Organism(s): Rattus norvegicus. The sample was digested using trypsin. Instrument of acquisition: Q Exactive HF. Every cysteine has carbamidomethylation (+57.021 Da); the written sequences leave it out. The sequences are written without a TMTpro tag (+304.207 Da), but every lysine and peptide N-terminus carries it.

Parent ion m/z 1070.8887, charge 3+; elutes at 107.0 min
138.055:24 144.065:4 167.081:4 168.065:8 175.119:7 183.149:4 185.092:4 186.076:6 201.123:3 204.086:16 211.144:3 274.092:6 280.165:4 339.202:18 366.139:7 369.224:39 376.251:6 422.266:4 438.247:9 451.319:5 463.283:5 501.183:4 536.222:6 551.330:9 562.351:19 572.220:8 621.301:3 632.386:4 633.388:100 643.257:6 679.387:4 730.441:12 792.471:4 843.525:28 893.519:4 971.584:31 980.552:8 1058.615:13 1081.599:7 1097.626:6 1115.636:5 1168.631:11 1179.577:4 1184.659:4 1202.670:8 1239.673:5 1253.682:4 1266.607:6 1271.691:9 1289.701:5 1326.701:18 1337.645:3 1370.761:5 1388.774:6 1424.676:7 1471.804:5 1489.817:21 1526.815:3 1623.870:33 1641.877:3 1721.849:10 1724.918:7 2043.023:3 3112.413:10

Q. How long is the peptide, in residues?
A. Residues: 29.

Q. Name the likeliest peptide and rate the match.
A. ASVAPLQSGSSVTPSISASTSTLQLS[Phospho]PPR 0.99

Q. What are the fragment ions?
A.
167.081: int. PS-H2O
175.119: y1
183.149: int. PL-CO
185.092: int. PS
201.123: int. VT
211.144: int. PL
339.202: int. PLQ
369.224: y3
376.251: b1
438.247: y4-H3PO4
463.283: b2
536.222: y4
551.330: y5-H3PO4
562.351: b3
633.388: b4
679.387: y6-H3PO4
730.441: b5
792.471: y7-H3PO4
843.525: b6
893.519: y8-H3PO4
971.584: b7
980.552: y9-H3PO4
1058.615: b8
1081.599: y10-H3PO4
1097.626: b9-H2O
1115.636: b9
1168.631: y11-H3PO4
1179.577: y10
1184.659: b10-H2O
1202.670: b10
1239.673: y12-H3PO4
1266.607: y11
1271.691: b11-H2O
1289.701: b11
1326.701: y13-H3PO4
1337.645: y12
1370.761: b12-H2O
1388.774: b12
1424.676: y13
1471.804: b13-H2O
1489.817: b13
1526.815: y15-H3PO4
1623.870: y16-H3PO4
1721.849: y16
1724.918: y17-H3PO4

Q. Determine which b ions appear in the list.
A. b1, b2, b3, b4, b5, b6, b7, b8, b9, b10, b11, b12 and b13.

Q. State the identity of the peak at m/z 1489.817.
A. m/z 1489.817: b13, the first 13 residues (ASVAPLQSGSSVT), charge 1+.

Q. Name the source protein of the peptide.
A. Zinc finger protein 280D (Zfp280d, A0ABK0LVH6), residues 525 to 553; the same sequence is also encoded elsewhere (other genes: 1).